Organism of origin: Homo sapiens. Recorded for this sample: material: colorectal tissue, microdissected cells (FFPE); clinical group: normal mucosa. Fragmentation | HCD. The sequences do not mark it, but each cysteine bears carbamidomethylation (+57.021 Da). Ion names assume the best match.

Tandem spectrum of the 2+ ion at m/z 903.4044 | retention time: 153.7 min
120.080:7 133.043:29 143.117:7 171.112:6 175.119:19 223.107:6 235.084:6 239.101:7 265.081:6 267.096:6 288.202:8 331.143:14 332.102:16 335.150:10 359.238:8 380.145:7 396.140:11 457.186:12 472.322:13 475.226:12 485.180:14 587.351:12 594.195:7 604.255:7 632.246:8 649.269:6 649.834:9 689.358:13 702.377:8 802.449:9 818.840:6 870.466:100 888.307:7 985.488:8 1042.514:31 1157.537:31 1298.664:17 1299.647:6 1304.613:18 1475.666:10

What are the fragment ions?
m/z 175.119: y1 +R
m/z 288.202: y2 +L
m/z 359.238: y3 +A
m/z 472.322: y4 +L
m/z 587.351: y5 +D
m/z 702.377: y6 +D
m/z 870.466: y8 +PA
m/z 985.488: y9 +D
m/z 1042.514: y10 +G
m/z 1157.537: y11 +N[Deamidated]
m/z 1304.613: y12 +F
m/z 1475.666: y14 +GN
m/z 171.112: b2 +GL
m/z 331.143: b3 +C
m/z 649.269: b6 +GNF
m/z 485.180: b5-NH3
m/z 632.246: b6-NH3
m/z 143.117: a2
m/z 332.102: internal-CGN
m/z 120.080: F immonium
m/z 133.043: C(cam) immonium

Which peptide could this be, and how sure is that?
GLCGNFN[Deamidated]GDPADDLALR (confidence 90%)

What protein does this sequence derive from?
IgGFc-binding protein (FCGBP, Q9Y6R7), residues 1001 to 1017.

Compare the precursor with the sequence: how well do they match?
The theoretical value, m/z 903.4098, yields a relative error of -6.0 ppm.

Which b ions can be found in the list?
b2, b3 and b6.

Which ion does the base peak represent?
At m/z 870.466 the ion is y8, which denotes the last 8 residues (PADDLALR), charge 1+.